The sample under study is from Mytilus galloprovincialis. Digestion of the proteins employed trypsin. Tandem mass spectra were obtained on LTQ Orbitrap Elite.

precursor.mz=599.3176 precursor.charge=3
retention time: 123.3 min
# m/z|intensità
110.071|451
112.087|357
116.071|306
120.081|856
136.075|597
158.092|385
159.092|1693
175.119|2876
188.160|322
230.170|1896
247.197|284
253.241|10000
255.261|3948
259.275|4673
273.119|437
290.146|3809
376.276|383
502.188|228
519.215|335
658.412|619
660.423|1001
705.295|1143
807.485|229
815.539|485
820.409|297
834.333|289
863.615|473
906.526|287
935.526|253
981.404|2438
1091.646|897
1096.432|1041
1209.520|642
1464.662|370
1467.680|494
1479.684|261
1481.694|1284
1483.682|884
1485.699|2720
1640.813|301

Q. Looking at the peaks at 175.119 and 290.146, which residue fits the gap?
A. They sit 115.027 apart, and that matches aspartate (D) (residue mass 115.027).

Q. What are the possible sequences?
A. (tmt)-K(tmt)LDFEWNDDR
Match confidence: 99%

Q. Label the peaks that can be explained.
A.
- 175.119: y1
- 290.146: y2
- 519.215: y4
- 705.295: y5
- 834.333: y6
- 981.404: y7
- 1096.432: y8
- 1209.520: y9
- 815.539: b3
- 1091.646: b5
- 158.092: y1-NH3
- 273.119: y2-NH3
- 502.188: y4-NH3
- 112.087: immonium R-NH3
- 120.081: immonium F
- 159.092: immonium W
- 230.170: tag ion

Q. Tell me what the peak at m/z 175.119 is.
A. The ion observed at m/z 175.119 is y1. It represents the last residue (R), charge 1+.

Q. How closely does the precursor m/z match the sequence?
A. The expected m/z is 599.3175, making the error +0.2 ppm.

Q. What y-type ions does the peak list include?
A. y1, y2, y4, y5, y6, y7, y8 and y9.

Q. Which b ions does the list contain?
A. b3 and b5.